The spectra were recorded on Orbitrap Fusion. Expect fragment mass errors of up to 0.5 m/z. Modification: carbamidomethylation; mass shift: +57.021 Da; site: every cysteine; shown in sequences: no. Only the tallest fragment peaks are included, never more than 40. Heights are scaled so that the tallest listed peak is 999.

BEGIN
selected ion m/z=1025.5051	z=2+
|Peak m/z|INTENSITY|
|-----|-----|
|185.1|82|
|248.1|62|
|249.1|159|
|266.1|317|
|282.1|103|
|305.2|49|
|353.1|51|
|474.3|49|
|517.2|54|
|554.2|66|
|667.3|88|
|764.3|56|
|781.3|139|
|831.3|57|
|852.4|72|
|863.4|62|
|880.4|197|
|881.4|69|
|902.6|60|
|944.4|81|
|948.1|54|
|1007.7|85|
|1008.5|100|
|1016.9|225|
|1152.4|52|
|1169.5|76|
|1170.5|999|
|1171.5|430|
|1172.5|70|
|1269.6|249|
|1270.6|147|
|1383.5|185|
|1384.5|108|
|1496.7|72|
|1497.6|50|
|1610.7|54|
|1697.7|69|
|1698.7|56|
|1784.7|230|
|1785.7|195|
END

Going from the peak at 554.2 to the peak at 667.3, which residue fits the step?
Measured gap 113.1 versus residue mass 113.1: a match to leucine or isoleucine (L/I).

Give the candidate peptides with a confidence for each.
- HQSSNLNVPELNSINMSR[Label:13C(6)15N(4)], 99%

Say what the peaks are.
185.1 y1
517.2 y4
831.3 y7
944.4 y8
1170.5 y10
1269.6 y11
1383.5 y12
1496.7 y13
1610.7 y14
1697.7 y15
1784.7 y16
266.1 b2
353.1 b3
554.2 b5
667.3 b6
781.3 b7
880.4 b8
1152.4 y10-H2O
948.1 y17-H2O++
248.1 b2-H2O
249.1 b2-NH3
764.3 b7-NH3
863.4 b8-NH3
852.4 a8
881.4 b8 M+1
1171.5 y10 M+1
1270.6 y11 M+1
1384.5 y12 M+1
1497.6 y13 M+1
1698.7 y15 M+1
1785.7 y16 M+1

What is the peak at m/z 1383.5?
What appears at m/z 1383.5 is y12, namely the last 12 residues (NVPELNSINMSR), charge 1+.

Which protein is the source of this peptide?
Ran-binding protein 9 (RANBP9, Q96S59), residues 532 to 549.

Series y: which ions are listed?
y1, y4, y7, y8, y10, y11, y12, y13, y14, y15 and y16.